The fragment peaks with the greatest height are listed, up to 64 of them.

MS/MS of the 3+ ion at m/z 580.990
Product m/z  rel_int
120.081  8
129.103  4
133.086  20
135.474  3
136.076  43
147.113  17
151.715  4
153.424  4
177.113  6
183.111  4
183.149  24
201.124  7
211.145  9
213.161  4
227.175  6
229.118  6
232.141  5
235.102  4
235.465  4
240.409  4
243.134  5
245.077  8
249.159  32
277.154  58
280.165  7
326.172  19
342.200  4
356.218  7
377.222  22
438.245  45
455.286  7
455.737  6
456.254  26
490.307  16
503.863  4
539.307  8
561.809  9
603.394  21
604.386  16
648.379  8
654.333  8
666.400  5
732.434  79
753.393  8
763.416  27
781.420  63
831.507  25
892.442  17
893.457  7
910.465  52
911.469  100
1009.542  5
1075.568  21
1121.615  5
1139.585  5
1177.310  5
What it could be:
1. EARVPIDEVELLVMK (prob. 0.99)
PTMs: none | Formula: C77H133N19O24S | Intensity explained: 66% | Protein: 26S proteasome non-ATPase regulatory subunit 13 (LOC118280467, A0A2H1VPB4) | Species: Spodoptera frugiperda | Precursor neutral mass: 1739.948 Da
Ion assignments: y6 (732.434); b7 (781.420); b5²⁺ (277.154); b8 (910.465); b4-H2O (438.245); b7-H2O (763.416); b4 (456.254); y7 (831.507); int(PI-CO) (183.149); y3 (377.222); y9 (1075.568); y5 (603.394); int(PID) (326.172); y1 (147.113); b8-H2O (892.442); y4 (490.307); int(PI) (211.145); b6-H2O (648.379); int(DE) (245.077); int(VELL) (455.286); int(ELL) (356.218); int(ID-CO) (201.124); int(LL) (227.175); int(ID) (229.118); b8²⁺ (455.737); b6 (666.400); b9 (1009.542); int(EL) (243.134); int(VEL) (342.200); y1-H2O (129.103); int(LV) (213.161)

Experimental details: The study's record names Spodoptera frugiperda and Trichoplusia ni. Experimental condition: strain: High Five; material: cells; extract: tryptic peptides, high pH reversed-phase prefractionated; method: MaxQuant Andromeda peak list, HCD FTMS. Digestion enzyme: trypsin. The software merged each recognised isotope cluster into one peak at charge 1.